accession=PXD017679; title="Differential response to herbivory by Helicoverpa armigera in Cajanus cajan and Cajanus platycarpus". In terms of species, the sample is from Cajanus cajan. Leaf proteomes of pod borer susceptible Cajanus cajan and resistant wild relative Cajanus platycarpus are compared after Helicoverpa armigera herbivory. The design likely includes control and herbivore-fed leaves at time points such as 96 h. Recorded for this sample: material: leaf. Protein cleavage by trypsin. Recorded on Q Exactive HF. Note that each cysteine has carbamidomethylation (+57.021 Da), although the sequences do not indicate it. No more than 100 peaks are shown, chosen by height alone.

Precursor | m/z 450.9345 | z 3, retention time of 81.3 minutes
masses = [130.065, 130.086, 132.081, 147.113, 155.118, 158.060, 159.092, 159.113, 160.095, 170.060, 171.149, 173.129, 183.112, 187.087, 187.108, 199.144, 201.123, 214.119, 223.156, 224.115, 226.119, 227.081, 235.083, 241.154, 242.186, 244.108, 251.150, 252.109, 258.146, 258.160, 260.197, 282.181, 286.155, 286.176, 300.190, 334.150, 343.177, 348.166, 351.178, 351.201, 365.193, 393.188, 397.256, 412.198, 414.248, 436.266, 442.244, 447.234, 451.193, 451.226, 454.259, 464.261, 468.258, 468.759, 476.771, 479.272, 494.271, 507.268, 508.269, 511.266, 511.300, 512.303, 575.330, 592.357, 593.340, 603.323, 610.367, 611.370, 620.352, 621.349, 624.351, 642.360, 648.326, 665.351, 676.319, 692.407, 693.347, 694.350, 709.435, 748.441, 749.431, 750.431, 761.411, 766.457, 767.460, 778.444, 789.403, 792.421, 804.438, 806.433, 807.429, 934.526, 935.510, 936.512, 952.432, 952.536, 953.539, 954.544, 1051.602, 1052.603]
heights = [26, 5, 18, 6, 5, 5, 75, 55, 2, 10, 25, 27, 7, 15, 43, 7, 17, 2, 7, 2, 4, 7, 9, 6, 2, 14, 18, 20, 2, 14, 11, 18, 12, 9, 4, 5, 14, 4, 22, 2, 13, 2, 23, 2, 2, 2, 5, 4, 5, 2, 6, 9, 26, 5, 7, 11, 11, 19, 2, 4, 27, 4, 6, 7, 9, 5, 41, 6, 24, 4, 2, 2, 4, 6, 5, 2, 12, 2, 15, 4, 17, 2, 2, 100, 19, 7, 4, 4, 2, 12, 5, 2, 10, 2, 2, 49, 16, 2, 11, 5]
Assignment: LSVVWGVVNHLK
Confidence: almost certain
Other candidates: none in contention
Formula: C64H103N17O15
Calculated monoisotopic mass: 1349.7820 Da
Precursor error: -0.2 ppm
Bond coverage: 10 of 11
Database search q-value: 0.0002
Protein match: oligopeptidase A (KK1_012667, A0A151THA9)
Protein positions: 140-151
Precursor neutral mass: 1349.782 Da
Order not fixed by the main ion series: L1-S2
Peak labels: 766.457 is y7, 159.092 is immonium W, 159.113 is int. SV-CO, 952.536 is y8, 187.108 is int. SV, 610.367 is y5, 511.300 is y4, 173.129 is a2, 468.258 is y8-NH3^2+, 171.149 is int. VV-CO, 397.256 is y3, 351.178 is int. VNH, 252.109 is int. NH, 767.460 is y7 13C, 251.150 is int. HL, 282.181 is b3-H2O, 201.123 is b2, 749.431 is y7-NH3, 953.539 is y8 13C, 709.435 is y6, 258.160 is int. VW-CO, 343.177 is int. VWG, 244.108 is int. WG, 365.193 is int. NHL, 286.155 is int. VW, 1051.602 is y9, 494.271 is y4-NH3, 260.197 is y2, 935.510 is y8-NH3, 286.176 is int. SVV, 593.340 is y5-NH3, 464.261 is int. VNHL, 476.771 is y8^2+, 223.156 is int. HL-CO, 183.112 is b2-H2O, 199.144 is int. VV, 147.113 is y1, 611.370 is y5 13C, 442.244 is int. VVWG, 130.086 is y1-NH3, 468.759 is y8-NH3^2+ 13C, 1052.603 is y9 13C, 300.190 is b3, 512.303 is y4 13C, 936.512 is y8-NH3 13C, 642.360 is b6, 160.095 is immonium W 13C, 692.407 is y6-NH3, 224.115 is int. NH-CO, 624.351 is b6-H2O, 242.186 is y2-H2O, 750.431 is y7-NH3 13C, 954.544 is y8 13C2, 214.119 is int. VN